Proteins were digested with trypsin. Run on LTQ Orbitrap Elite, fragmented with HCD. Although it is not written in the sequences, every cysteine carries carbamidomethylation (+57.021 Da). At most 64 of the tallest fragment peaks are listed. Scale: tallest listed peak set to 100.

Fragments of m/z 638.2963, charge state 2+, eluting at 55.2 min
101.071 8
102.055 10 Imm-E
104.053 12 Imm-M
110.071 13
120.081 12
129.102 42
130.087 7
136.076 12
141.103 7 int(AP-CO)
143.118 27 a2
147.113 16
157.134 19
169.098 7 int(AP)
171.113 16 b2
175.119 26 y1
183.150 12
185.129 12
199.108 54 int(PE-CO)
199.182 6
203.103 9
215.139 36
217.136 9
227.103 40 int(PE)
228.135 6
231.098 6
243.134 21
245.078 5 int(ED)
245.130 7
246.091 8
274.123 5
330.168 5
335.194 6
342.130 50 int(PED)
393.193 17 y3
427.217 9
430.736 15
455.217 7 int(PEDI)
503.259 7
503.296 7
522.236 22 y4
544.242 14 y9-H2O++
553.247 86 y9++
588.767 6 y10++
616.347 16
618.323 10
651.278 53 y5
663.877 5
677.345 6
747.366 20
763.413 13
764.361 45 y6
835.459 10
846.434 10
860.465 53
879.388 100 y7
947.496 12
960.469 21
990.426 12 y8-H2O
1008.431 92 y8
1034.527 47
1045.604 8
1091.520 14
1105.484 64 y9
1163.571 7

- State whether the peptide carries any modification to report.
  No, there is none to report.

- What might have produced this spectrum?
  VAPEDIEESMR (0.99)
Another precursor seems to contribute: LESSPFIEQAR/2 at m/z 638.83, with b2 243.134, b3 330.168, y4 503.259, y6 763.413, y7 860.465, y8 947.496, y9 1034.527, y10 1163.571